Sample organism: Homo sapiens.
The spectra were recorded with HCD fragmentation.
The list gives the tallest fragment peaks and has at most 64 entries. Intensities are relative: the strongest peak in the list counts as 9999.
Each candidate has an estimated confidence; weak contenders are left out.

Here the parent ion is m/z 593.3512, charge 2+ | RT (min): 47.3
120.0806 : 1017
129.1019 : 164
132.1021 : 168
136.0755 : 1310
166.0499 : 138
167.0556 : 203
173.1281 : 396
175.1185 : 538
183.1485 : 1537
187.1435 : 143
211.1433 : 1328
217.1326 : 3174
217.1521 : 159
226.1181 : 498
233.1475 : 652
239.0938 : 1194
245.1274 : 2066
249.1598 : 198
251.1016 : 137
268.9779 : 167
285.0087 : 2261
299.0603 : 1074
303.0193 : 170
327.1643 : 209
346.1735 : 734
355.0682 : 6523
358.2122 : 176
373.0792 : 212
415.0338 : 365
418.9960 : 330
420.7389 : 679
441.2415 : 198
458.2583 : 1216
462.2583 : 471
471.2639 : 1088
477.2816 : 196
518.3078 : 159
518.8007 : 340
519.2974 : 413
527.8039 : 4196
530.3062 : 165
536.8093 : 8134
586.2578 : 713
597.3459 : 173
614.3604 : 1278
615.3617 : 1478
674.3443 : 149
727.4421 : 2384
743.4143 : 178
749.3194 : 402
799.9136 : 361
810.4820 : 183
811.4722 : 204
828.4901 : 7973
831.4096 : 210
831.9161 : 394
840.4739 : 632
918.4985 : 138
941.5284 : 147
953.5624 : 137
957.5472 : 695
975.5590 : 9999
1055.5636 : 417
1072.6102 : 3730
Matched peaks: 975.5590 (y8), 536.8093 (y9(2+)), 828.4901 (y7), 527.8039 (b9(2+)), 1072.6102 (y9), 217.1326 (PF-28 internal), 727.4421 (y6), 245.1274 (PF internal), 183.1485 (a2), 615.3617 (PFTLR internal), 211.1433 (b2), 614.3604 (y5), 458.2583 (y4), 120.0806 (Imm-F), 346.1735 (PFT internal), 957.5472 (y8-18), 233.1475 (y2), 226.1181 (PQ internal), 519.2974 (b9-18(2+) 13C), 518.8007 (b9-18(2+)), 327.1643 (PQT internal), 811.4722 (y7-17), 477.2816 (b8(2+)), 810.4820 (y7-18), 358.2122 (b3), 132.1021 (y1), 518.3078 (FTLR internal), 953.5624 (b8)
Possible peptides:
#1 IPFTLRPQTL: near certain
PTMs: none
Cleavages seen: 8 of 9
Observed mass: 1184.688 Da